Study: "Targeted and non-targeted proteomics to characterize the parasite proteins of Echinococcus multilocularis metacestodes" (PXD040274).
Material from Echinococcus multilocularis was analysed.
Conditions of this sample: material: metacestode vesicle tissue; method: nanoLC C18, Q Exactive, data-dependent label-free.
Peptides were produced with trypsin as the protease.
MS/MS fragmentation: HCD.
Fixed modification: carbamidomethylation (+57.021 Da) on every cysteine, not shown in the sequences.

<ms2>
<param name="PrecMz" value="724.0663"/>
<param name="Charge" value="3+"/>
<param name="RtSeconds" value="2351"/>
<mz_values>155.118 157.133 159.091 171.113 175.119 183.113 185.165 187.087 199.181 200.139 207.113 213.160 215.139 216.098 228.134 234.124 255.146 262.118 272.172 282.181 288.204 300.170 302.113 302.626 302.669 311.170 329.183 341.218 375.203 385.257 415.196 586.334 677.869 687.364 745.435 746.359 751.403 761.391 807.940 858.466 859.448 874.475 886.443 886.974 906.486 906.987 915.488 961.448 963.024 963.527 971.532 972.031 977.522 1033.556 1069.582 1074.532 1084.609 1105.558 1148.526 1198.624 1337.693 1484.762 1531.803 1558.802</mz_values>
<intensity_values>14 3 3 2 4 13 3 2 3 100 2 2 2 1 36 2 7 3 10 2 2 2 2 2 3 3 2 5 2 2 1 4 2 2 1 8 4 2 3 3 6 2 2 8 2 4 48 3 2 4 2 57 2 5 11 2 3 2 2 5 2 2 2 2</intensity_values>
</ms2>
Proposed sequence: NIIGGTIFREPIICSNIPR [0.99]
PTMs: only the fixed ones
Molecular formula: C96H160N28O27S
Calculated mass: 2169.1728 Da
Error: +1.9 ppm
Cleavages seen: 15 of 18
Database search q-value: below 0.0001
Fragment ions: 171.11 [int. IG] | 175.12 [y1+] | 200.14 [a2+] | 215.14 [int. TI] | 216.10 [int. GGT] | 228.13 [b2+] | 255.15 [y2-NH3+] | 272.17 [y2+] | 329.18 [int. IGGT] | 341.22 [b3+] | 385.26 [y3+] | 586.33 [y5+] | 677.87 [y11++] | 746.36 [y6+] | 751.40 [y12++] | 807.94 [y13++] | 858.47 [y14++] | 859.45 [y7+] | 886.97 [y15++] | 906.49 [y16-H2O++] | 906.99 [y16-NH3++] | 915.49 [y16++] | 963.02 [y17-H2O++] | 963.53 [y17-NH3++] | 972.03 [y17++] | 1069.58 [y9+] | 1198.62 [y10+] | 1337.69 [y11-NH3+] | 1484.76 [y12-NH3+]